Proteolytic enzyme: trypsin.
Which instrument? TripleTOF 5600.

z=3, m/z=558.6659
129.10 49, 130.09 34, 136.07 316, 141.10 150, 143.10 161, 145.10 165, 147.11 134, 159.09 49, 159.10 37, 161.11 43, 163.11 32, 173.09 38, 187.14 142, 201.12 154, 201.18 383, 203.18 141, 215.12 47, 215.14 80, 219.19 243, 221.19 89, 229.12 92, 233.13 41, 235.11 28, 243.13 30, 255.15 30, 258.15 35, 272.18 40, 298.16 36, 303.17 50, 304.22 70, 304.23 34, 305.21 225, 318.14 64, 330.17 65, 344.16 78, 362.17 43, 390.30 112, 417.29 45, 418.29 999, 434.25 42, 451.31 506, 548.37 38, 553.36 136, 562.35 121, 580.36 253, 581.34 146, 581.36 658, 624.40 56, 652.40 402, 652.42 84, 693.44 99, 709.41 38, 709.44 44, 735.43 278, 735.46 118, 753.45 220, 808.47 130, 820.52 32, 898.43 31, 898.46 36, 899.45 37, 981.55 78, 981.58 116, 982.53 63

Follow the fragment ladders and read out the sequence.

Precursor m/z = 558.6659, charge = 3+, neutral mass = 1672.976 Da.

Reading the y ions from the C-terminus, with water plus a proton (19.018) as the start:
y1 451.31: +432.29 = K(+304.21)
y2 580.36: +129.05 = E
y3 693.44: +113.08 = L/I
y4 808.47: +115.03 = D
Step from the final y ion to the whole peptide (MH+): 865.51 = an open gap

In the b series, reading runs from the N-terminus and begins at a proton (1.007):
b1 418.29: +417.28 = L/I with the terminal +304.21
b2 581.36: +163.07 = Y
b3 652.40: +71.04 = A
b4 753.45: +101.05 = T
b6 981.55: +228.10 = perhaps D + L/I, or E + V, or M + P, or N + N (order unknown)
The last b ion falls 674.42 short of MH+ minus water, which corresponds to an open gap

The complement of y 808.47 lies 113.07 from b 753.45: L/I

The spectrum matches [+304.2054]-LYATIDLEK[+304.2054], whose calculated mass is 1672.986 Da. These steps cannot tell L from I.

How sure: 99%
Peak annotations: 451.31 is y1 +K[+304.2054], 580.36 is y2 +E, 693.44 is y3 +L, 808.47 is y4 +D, 418.29 is b1 +[+304.2054]-L, 581.36 is b2 +Y, 652.40 is b3 +A, 753.45 is b4 +T, 981.55 is b6 +ID, 562.35 is y2-H2O, 735.43 is b4-H2O, 390.30 is a1, 553.36 is a2, 624.40 is a3, 173.09 is AT internal, 187.14 is TI-CO internal, 201.12 is ID-CO internal, 215.14 is TI internal, 229.12 is ID internal, 235.11 is YA internal, 243.13 is LE internal, 330.17 is TID internal, 136.07 is imm(Y), 305.21 is cleaved tag